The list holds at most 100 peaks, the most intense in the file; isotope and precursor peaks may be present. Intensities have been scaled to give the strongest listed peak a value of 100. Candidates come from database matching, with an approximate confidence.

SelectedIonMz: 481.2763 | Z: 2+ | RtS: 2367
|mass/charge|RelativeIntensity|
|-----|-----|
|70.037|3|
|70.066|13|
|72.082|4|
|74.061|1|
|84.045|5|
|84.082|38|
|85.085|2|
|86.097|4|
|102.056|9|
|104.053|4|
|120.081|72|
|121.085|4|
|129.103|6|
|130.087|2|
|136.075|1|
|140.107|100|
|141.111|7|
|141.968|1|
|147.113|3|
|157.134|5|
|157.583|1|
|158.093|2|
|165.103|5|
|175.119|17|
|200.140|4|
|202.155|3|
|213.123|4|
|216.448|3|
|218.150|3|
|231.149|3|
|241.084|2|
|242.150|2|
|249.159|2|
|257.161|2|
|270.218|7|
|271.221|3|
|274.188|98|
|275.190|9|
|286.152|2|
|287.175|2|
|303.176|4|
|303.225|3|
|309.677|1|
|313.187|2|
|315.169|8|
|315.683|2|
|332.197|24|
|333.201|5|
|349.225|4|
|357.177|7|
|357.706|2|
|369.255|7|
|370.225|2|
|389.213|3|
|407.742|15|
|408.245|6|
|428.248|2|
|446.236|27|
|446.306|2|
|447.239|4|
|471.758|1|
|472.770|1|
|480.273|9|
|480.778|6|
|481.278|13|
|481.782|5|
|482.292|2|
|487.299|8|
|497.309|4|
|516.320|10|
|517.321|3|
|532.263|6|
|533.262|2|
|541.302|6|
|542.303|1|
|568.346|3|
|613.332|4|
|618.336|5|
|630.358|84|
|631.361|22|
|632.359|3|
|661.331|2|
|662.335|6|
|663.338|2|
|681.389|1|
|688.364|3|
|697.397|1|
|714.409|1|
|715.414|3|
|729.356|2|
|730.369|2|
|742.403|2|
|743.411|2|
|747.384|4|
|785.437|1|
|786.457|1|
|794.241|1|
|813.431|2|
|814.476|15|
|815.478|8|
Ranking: {"FK[Propionyl]K[Propionyl]GDVR": 0.90}
Calculated mass: 960.5393 Da
Error: -1.3 ppm
Matched intensity: 58%
Cleavages seen: 6 of 6
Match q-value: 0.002
Taxon: Homo sapiens
Interpreted peaks:
72.082	imm V
120.081	imm F
121.085	imm F isotope
158.093	y1-NH3
175.119	y1
242.150	internal K[Propionyl]G
257.161	y2-NH3
274.188	y2
275.190	y2 isotope
287.175	b4++
315.169	b2-NH3
315.683	y5++
332.197	b2
333.201	b2 isotope
357.177	internal K[Propionyl]GD
389.213	y3
407.742	y6++
408.245	y6++ isotope
446.236	y4
447.239	y4 isotope
472.770	parent-NH3++
481.278	parent++
481.782	parent++ isotope
516.320	b3
517.321	b3 isotope
541.302	internal K[Propionyl]K[Propionyl]GD
542.303	internal K[Propionyl]K[Propionyl]GD isotope
613.332	y5-NH3
630.358	y5
631.361	y5 isotope
632.359	y5 2nd isotope
688.364	b5
814.476	y6
815.478	y6 isotope

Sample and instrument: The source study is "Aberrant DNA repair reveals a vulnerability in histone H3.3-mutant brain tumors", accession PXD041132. The sample comes from Homo sapiens. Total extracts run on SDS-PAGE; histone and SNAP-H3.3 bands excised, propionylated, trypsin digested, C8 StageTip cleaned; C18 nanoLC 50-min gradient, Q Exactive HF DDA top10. Conditions of this sample: strain: U2OS; material: cells (histone gel bands from total extract). Digestion protease: trypsin. Instrument used: Q Exactive HF. Fragmentation used: HCD.